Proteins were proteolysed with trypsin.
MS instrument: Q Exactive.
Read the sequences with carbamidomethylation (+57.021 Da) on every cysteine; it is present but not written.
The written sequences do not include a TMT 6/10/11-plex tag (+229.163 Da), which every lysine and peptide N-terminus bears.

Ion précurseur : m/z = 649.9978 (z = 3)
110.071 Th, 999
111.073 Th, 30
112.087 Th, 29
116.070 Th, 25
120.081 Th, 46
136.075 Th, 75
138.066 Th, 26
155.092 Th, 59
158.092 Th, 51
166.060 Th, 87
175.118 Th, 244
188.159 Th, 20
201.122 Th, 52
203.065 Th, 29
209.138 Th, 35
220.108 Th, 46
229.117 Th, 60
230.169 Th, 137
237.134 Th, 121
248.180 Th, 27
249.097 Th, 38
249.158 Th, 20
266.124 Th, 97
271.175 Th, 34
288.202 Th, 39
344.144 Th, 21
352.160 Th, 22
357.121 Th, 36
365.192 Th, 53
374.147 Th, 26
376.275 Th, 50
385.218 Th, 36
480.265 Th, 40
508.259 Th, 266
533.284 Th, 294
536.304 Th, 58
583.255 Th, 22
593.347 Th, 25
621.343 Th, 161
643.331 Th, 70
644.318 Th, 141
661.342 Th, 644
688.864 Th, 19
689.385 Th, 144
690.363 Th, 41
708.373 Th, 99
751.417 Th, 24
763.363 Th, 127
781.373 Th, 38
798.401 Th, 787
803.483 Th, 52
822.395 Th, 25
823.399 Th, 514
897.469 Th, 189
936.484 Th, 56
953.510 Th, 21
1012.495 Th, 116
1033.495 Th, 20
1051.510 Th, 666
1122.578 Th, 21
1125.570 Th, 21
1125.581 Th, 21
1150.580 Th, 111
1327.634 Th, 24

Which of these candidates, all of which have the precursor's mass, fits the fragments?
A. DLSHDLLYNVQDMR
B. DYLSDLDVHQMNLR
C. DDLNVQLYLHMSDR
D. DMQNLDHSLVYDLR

B. Match counts for b and y ions: 1 for A, 17 for B, 1 for C and 2 for D.

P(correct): 99%
Identified fragments:
110.071 → immonium H
798.401 → y6
1051.510 → b7
661.342 → y5
823.399 → b5
533.284 → y4
508.259 → b2
175.118 → y1
897.469 → y7
621.343 → b3
644.318 → b9^2
230.169 → whole tag
237.134 → VH internal
1012.495 → y8
1150.580 → b8
708.373 → b4
266.124 → HQ internal
136.075 → immonium Y
229.117 → DL internal
936.484 → b6
365.192 → VHQ internal
201.122 → LS internal
158.092 → y1-NH3
690.363 → b4-H2O
480.265 → a2
288.202 → y2
781.373 → y6-NH3
385.218 → y3-NH3
209.138 → VH-CO internal
271.175 → y2-NH3
111.073 → immonium H 13C
203.065 → SD internal
112.087 → immonium R-NH3
374.147 → QMN internal
593.347 → a3
1327.634 → y11
352.160 → DVH internal
1125.581 → y9
1122.578 → a8
344.144 → DLD internal
1033.495 → b7-H2O